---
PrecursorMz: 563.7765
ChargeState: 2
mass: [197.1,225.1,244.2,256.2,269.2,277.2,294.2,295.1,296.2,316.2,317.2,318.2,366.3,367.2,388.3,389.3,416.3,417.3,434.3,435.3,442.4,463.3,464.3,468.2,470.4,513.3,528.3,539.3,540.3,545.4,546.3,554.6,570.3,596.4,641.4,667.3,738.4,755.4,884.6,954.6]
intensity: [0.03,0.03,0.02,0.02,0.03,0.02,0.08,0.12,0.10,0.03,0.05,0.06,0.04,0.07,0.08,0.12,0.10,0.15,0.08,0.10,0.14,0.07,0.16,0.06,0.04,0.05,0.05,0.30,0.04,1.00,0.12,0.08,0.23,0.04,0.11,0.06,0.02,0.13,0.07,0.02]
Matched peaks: 225.1 = b2-H2O, 256.2 = y2, 442.4 = y4, 468.2 = b4-H2O, 513.3 = y5, 539.3 = b5-H2O, 570.3 = y6, 596.4 = b6-H2O, 641.4 = y7, 667.3 = b7-H2O, 738.4 = y8-NH3, 755.4 = y8, 884.6 = y9
Sequence: ELENAGADATK(+8.01)
Match confidence: 99%
Alternative assignments: none found
Modified residues: a heavy SILAC label on K11 | Theoretical neutral mass: 1125.5393 Da | Matched intensity: 31% | Bond coverage: 7 of 10 | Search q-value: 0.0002 | Protein match: GMP reductase (guaC, A6QGN9) | Residues: 155-165 | Taxon: Staphylococcus aureus | Measured neutral mass: 1125.538 Da | Residues the ladder does not order: E1-L2, D8-A9, T10-K11

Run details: The sample was prepared from Staphylococcus aureus subsp. aureus str. Newman. Sample conditions: strain: Newman; material: cells; medium: chemically defined medium without methionine; treatment: methionine addition after methionine deprivation; dose: 10 mM methionine. Protein cleavage by trypsin. Fragment m/z values are accurate only to about 0.5.